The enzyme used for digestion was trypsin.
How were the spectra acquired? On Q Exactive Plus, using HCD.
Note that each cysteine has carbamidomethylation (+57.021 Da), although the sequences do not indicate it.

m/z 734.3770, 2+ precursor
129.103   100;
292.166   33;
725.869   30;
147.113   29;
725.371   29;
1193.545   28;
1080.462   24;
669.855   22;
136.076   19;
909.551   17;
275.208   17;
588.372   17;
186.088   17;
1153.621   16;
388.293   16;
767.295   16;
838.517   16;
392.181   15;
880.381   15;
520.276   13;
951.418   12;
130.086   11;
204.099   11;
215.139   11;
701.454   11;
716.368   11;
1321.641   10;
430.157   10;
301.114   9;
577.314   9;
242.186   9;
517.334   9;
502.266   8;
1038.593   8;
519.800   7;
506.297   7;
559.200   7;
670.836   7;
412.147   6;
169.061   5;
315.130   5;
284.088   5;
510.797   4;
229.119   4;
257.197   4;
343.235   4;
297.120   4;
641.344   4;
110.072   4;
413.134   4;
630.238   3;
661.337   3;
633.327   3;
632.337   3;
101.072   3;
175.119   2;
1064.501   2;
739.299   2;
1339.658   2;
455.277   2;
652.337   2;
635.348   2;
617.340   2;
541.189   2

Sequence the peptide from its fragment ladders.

Precursor neutral mass is 1466.739 Da (m/z 734.3770, charge state 2+).

y-ion ladder, read starting at the C-terminus, from H2O plus a proton (19.018):
y1 147.113: +128.095 = K
y2 275.208: +128.095 = K
y3 388.293: +113.085 = L/I
y4 517.334: +129.041 = E
y5 588.372: +71.038 = A
y6 701.454: +113.082 = L/I
y7 838.517: +137.063 = H
y8 909.551: +71.034 = A
y9 1038.593: +129.042 = E
y10 1153.621: +115.028 = D
MH+ - last y ion: 314.13 = a gap (could be Q + W, in either order)

With a proton (1.007) as the starting point, the b ladder from the N-terminus reads:
b(n) 315.130: +314.123 = a gap (could be Q + W, in either order)
b(n) 430.157: +115.027 = D
b(n) 559.200: +129.043 = E
b(n) 630.238: +71.038 = A
b(n) 767.295: +137.057 = H
b(n) 880.381: +113.086 = L/I
b(n) 951.418: +71.037 = A
b(n) 1080.462: +129.044 = E
b(n) 1193.545: +113.083 = L/I
b(n) 1321.641: +128.096 = K
MH+ less water exceeds the last b ion by 128.10, corresponding to K

Result: (314.123 Da)DEAHLAELKK, incomplete where a mass is shown. Mass does not tell L from I, so L stands for either.

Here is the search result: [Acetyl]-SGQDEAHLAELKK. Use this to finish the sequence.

The gap of 314.123 is [Acetyl]-SGQ, calculated 314.123.
The whole peptide comes to 1466.737 Da, against 1466.739 measured.

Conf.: near certain
Fragment ions: 147.11 -> y1 | 275.21 -> y2 | 388.29 -> y3 | 517.33 -> y4 | 588.37 -> y5 | 701.45 -> y6 | 838.52 -> y7 | 909.55 -> y8 | 455.28 -> y8^2 | 1038.59 -> y9 | 519.80 -> y9^2 | 1153.62 -> y10 | 577.31 -> y10^2 | 641.34 -> y11^2 | 669.86 -> y12^2 | 315.13 -> b3 | 430.16 -> b4 | 559.20 -> b5 | 630.24 -> b6 | 767.30 -> b7 | 880.38 -> b8 | 951.42 -> b9 | 1080.46 -> b10 | 1193.55 -> b11 | 1321.64 -> b12 | 129.10 -> y1-18 | 130.09 -> y1-17 | 257.20 -> y2-18 | 510.80 -> y9-18^2 | 632.34 -> y11-18^2 | 661.34 -> y12-17^2 | 169.06 -> b2-18 | 297.12 -> b3-18 | 412.15 -> b4-18 | 413.13 -> b4-17 | 541.19 -> b5-18 | 739.30 -> a7 | 725.37 -> prec-18^2 | 725.87 -> prec-17^2 | 186.09 -> int GQ | 242.19 -> int LK | 301.11 -> int GQD | 101.07 -> immonium Q | 110.07 -> immonium H